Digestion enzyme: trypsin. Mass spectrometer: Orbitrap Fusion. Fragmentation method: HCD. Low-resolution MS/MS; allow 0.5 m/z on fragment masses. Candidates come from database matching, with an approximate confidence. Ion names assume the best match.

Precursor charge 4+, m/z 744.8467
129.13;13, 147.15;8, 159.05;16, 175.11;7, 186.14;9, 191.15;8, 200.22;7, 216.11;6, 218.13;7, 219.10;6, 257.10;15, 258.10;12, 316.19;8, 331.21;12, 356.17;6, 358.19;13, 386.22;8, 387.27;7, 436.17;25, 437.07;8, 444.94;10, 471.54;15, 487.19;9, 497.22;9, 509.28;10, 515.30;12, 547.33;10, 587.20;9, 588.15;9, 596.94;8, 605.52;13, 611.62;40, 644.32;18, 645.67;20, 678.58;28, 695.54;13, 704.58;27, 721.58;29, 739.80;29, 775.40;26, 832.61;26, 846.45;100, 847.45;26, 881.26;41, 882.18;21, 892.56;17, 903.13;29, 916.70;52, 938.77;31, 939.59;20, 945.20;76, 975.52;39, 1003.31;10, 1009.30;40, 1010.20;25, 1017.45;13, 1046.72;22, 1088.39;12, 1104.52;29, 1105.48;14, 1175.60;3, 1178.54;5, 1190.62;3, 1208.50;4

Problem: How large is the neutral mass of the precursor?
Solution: By the relation M = (m/z − 1.00728) × 4, M is 2975.358 Da.

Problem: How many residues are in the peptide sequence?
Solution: 31 residues in total.

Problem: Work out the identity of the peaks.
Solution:
ion	m/z
y1 +K	147.15
y3 +PS	331.21
y5 +SE	547.33
y9²⁺	497.22
y11 +GK	1178.54
y13²⁺ +TQ	704.58
y15²⁺ +AA	775.40
y16²⁺ +N	832.61
y18²⁺ +PA	916.70
y18³⁺	611.62
y19²⁺ +G	945.20
y21²⁺ +GA	1009.30
b6	587.20
b11	1017.45
y1-H2O	129.13
y2-H2O	216.11
y8-H2O	846.45
y9-H2O	975.52
y10-NH3	1104.52
b12 or y23²⁺	1088.39
y8-H2O isotope	847.45
y10-NH3 isotope	1105.48

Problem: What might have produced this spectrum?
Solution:
1) APCVSESQSAGAGPANAATQGKEGPYSEPSK, confident, 98%